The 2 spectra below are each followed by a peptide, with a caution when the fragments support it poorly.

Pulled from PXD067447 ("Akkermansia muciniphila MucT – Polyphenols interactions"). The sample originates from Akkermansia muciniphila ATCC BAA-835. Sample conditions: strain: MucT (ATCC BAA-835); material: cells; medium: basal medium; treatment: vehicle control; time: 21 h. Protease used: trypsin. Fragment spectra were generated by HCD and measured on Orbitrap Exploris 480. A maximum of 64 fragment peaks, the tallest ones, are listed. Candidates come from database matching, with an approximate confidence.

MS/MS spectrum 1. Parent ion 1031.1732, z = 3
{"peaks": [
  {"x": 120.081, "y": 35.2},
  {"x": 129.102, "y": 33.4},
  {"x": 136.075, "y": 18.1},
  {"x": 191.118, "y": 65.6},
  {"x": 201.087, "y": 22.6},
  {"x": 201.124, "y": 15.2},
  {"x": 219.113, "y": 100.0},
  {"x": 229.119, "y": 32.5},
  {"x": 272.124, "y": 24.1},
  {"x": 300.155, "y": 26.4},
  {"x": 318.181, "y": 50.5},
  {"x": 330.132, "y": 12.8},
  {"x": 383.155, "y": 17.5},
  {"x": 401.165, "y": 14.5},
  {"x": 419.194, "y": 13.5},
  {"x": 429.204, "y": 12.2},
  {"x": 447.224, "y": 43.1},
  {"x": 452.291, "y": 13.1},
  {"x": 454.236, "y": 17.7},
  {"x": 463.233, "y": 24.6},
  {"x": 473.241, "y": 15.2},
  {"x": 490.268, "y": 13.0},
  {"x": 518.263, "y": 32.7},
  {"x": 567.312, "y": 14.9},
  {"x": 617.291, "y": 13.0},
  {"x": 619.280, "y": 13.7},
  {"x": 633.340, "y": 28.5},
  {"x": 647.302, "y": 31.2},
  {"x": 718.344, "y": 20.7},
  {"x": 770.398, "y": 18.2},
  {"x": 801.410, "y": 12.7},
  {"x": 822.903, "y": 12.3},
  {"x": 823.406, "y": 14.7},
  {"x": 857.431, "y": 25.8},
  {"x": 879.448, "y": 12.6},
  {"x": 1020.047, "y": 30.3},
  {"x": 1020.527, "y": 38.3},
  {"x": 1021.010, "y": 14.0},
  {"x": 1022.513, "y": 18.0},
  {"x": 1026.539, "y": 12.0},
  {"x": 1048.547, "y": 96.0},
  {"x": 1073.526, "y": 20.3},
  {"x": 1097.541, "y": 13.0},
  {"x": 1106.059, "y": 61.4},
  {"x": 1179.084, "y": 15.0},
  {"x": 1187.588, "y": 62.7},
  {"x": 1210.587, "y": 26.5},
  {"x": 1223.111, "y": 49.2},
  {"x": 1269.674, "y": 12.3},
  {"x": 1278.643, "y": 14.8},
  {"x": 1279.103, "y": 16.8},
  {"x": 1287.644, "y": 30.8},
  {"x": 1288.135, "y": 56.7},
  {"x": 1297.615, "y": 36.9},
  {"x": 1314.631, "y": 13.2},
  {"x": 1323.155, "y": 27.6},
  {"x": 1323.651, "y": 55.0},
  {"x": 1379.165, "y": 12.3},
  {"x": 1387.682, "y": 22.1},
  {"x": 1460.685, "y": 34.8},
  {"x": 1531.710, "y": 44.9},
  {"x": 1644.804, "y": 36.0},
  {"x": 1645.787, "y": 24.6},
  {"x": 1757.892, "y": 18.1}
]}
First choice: AFVEAEAYDGPALIIAYSHCISHGINMAK (toss-up, 50%); or AFVEAEAYDGPAIIIAYSHCISHGINMAK (toss-up, 50%)
Annotation, assuming the first: 219.113 [b2], 1048.547 [y20++], 191.118 [a2], 1187.588 [y22++], 1106.059 [y21++], 1288.135 [y24++ iso1], 1323.651 [y25++ iso1], 318.181 [b3], 1223.111 [y23++], 1531.710 [y14], 447.224 [b4], 1297.615 [y12], 1644.804 [y15], 120.081 [imm(F)], 1460.685 [y13], 129.102 [y1-H2O], 518.263 [b5], 229.119 [VE internal], 647.302 [b6], 1287.644 [y24++], 1020.047 [y19++], 633.340 [y6], 1323.155 [y25++], 1210.587 [y11], 300.155 [VEA internal], 857.431 [y8], 463.233 [y4], 272.124 [AEA internal], 201.087 [EA internal], 1387.682 [y26++], 718.344 [b7], 1073.526 [y10], 770.398 [y7], 1757.892 [y16], 136.075 [imm(Y)], 1279.103 [y24-NH3++], 201.124 [y2-NH3], 1179.084 [y22-NH3++], 1278.643 [y24-H2O++], 823.406 [y15++ iso1], 401.165 [EAEA internal], 1314.631 [y25-NH3++], 490.268 [a5], 1097.541 [y21-NH3++], 330.132 [EAE internal], 879.448 [y16++], 1379.165 [y26-NH3++], 822.903 [y15++]

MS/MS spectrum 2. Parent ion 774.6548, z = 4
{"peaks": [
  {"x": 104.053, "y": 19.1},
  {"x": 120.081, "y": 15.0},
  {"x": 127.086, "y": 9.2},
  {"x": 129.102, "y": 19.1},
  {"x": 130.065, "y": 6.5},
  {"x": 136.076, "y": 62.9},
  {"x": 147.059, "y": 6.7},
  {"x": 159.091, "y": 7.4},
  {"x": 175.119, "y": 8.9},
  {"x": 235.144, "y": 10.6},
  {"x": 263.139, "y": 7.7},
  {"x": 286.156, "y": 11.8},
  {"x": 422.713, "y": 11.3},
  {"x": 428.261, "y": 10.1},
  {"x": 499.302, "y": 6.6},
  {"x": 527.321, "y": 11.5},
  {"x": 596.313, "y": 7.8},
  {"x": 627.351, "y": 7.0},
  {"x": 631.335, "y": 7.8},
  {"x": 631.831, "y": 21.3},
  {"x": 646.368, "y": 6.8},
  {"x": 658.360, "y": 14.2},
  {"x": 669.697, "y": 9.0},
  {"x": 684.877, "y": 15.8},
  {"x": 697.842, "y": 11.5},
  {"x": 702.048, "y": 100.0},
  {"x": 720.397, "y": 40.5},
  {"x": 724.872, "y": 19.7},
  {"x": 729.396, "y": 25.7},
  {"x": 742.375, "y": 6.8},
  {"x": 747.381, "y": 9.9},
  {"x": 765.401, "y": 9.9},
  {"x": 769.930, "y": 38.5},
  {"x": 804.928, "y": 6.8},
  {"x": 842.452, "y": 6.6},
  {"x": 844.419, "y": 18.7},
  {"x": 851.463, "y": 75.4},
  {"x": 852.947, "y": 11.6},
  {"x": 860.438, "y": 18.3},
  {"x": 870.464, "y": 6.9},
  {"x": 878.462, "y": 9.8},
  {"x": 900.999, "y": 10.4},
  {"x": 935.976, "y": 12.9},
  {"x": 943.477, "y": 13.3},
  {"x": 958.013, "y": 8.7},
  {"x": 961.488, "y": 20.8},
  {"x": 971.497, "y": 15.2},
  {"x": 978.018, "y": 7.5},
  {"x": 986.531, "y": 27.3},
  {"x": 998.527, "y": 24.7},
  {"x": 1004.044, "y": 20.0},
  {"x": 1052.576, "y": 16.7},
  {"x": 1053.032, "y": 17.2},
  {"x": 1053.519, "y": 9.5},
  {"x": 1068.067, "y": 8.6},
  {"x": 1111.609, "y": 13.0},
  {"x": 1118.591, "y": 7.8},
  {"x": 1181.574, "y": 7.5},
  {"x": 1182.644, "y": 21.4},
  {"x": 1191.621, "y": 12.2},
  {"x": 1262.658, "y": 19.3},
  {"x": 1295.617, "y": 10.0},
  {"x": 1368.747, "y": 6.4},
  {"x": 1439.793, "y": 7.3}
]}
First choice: KDLGLMAMTYGNVYVASVALGAKDEHTLK (near certain, 99%)
Annotation: 851.463 [y16++], 136.076 [imm(Y)], 720.397 [y14++], 769.930 [y15++], 986.531 [y19++], 729.396 [b7], 998.527 [y9], 1182.644 [y11], 961.488 [b9], 104.053 [imm(M)], 129.102 [y1-H2O], 860.438 [b8], 684.877 [y13++], 658.360 [b6], 943.477 [b9-H2O], 1111.609 [y10], 527.321 [b5], 697.842 [b13++], 235.144 [VY-CO internal], 900.999 [y17++], 1295.617 [b12], 958.013 [y18++], 1068.067 [y20++], 1118.591 [y21++], 263.139 [VY internal], 1181.574 [b11], 978.018 [y19-NH3++], 1439.793 [y14], 627.351 [y5], 870.464 [y7], 742.375 [y6], 842.452 [y16-H2O++], 1368.747 [y13]